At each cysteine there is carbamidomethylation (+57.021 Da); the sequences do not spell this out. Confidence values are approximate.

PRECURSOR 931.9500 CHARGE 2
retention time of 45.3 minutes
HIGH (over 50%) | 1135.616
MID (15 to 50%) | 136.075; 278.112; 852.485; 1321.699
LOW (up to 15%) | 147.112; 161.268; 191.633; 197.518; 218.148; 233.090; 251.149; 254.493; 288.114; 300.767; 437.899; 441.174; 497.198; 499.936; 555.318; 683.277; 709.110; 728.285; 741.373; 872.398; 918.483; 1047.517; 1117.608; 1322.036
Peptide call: YNYTGEPWPSISHLAK, 0.99
Modifications: none
Calculated mass: 1861.8999 Da
Precursor error: -7.8 ppm
Backbone bonds with an ion: 7 of 15
Protein match: Serine/threonine-protein kinase H2 (PSKH2, Q96QS6)
Taxon: Homo sapiens
Neutral mass: 1861.885 Da
Assignments: 147.112: y1 | 218.148: y2 | 555.318: y5 | 852.485: y8 | 1135.616: y10 | 278.112: b2 | 441.174: b3 | 728.285: b6 | 1117.608: y10-18 | 251.149: int HL | 288.114: int TGE | 136.075: immonium Y

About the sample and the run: Species sampled: Homo sapiens. The enzyme used for digestion was trypsin. Fragmentation | HCD.